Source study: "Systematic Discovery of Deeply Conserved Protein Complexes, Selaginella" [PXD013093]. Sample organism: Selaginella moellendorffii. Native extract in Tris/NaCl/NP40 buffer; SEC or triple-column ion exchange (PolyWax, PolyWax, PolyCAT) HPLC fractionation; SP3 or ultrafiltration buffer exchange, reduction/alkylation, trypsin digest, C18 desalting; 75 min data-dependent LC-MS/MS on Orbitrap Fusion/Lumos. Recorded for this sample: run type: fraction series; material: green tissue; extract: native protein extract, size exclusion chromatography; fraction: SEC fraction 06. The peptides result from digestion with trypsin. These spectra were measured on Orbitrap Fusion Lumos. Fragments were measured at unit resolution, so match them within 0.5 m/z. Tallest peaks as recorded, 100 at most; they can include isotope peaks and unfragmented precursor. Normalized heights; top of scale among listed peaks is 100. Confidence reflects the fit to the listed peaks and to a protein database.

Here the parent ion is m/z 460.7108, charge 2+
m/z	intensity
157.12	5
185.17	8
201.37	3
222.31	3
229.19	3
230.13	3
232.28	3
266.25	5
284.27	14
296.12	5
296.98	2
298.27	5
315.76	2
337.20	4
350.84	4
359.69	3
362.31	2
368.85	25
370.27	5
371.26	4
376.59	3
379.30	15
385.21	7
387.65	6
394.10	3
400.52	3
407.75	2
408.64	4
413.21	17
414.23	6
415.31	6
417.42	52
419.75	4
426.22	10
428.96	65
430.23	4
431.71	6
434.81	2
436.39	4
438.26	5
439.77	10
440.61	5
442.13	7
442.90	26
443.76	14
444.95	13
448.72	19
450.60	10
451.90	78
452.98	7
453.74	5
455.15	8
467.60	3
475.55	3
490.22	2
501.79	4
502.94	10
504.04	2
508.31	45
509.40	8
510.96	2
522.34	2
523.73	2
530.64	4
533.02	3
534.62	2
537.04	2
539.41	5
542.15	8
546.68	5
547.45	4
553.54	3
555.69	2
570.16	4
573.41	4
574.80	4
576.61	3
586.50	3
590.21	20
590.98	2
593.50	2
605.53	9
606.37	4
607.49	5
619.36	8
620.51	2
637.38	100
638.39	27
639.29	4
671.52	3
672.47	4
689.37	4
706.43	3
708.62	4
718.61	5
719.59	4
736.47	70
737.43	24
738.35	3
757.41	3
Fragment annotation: 232.28 [y2 +GR], 379.30 [y3 +M(+15.99)], 508.31 [y4 +E], 637.38 [y5 +E], 736.47 [y6 +V], 368.85 [y6^2], 417.42 [y7^2 +P], 185.17 [b2 +SP], 284.27 [b3 +V], 413.21 [b4 +E], 689.37 [b6 +EM(+15.99)], 490.22 [y4-18], 619.36 [y5-18], 266.25 [b3-18], 451.90 [precursor-18^2], 414.23 [b4 M+1], 509.40 [y4 M+1], 620.51 [y5-18 M+1], 638.39 [y5 M+1], 737.43 [y6 M+1]
Peptide call: SPVEEM(+15.99)GR
P(correct): 99%
Calculated mass: 919.4069 Da
Explained intensity: 52%
Bonds covered: 6 of 7
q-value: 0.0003
From protein: ATP synthase subunit alpha (atp1, F2YIA2)
Position in protein: 26-33
Species: Selaginella moellendorffii
Precursor neutral mass: 919.407 Da